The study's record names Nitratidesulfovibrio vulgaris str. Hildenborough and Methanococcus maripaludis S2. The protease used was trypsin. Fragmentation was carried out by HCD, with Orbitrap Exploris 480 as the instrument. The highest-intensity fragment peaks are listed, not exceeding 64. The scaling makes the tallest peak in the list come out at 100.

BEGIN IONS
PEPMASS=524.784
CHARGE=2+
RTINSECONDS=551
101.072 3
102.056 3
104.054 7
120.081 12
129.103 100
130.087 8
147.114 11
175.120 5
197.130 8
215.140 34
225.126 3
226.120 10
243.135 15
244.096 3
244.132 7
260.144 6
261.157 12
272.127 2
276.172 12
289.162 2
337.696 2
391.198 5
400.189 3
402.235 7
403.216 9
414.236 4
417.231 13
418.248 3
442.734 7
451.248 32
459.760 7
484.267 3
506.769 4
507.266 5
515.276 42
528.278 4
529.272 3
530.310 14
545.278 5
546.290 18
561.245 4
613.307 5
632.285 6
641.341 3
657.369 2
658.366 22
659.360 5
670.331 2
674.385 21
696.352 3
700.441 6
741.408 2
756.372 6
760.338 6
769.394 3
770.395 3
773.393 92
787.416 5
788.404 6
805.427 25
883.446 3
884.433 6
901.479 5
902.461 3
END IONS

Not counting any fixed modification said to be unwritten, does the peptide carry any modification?
The answer is no.

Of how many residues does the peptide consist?
The peptide is 8 residues long.

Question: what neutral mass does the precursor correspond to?
1047.553 Da, obtained as 2 × (m/z − 1.00728).

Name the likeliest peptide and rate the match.
FKDQIQNR [strong]

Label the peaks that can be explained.
175.120 y1+, 289.162 y2+, 530.310 y4+, 658.366 y5+, 773.393 y6+, 451.248 y7++, 276.172 b2+, 391.198 b3+, 641.341 y5-NH3+, 756.372 y6-NH3+, 442.734 y7-NH3++, 101.072 imm(Q), 120.081 imm(F)
Likely co-fragmented peptide: RM(+15.99)AEGAQLAVKPSAK, charge 3, m/z 524.96; its peaks: 147.114 y1+, 402.235 y4+, 561.245 b5+, 632.285 b6+, 700.441 y7+